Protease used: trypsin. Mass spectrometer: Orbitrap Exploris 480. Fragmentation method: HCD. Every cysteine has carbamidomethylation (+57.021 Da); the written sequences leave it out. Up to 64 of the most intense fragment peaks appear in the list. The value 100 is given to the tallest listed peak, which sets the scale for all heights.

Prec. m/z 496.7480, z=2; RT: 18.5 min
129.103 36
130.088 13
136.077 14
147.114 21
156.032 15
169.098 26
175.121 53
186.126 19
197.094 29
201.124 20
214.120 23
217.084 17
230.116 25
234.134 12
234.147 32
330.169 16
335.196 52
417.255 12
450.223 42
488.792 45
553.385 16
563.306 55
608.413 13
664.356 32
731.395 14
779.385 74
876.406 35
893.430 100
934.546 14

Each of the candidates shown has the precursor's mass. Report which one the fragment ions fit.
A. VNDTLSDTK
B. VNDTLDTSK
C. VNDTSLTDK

Chosen: B (VNDTLDTSK). How many b and y ions does each candidate match? 7 for A, 9 for B and 6 for C.

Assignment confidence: 99%
Annotation: {"y1-H2O+": 129.10, "y1-NH3+": 130.09, "y1+": 147.11, "a2+": 186.13, "b2-NH3+": 197.09, "b2+": 214.12, "internal-DT": 217.08, "y2+": 234.15, "internal-DTL": 330.17, "y3+": 335.20, "y4+": 450.22, "y5+": 563.31, "y6+": 664.36, "y7+": 779.39, "y8-NH3+": 876.41, "y8+": 893.43}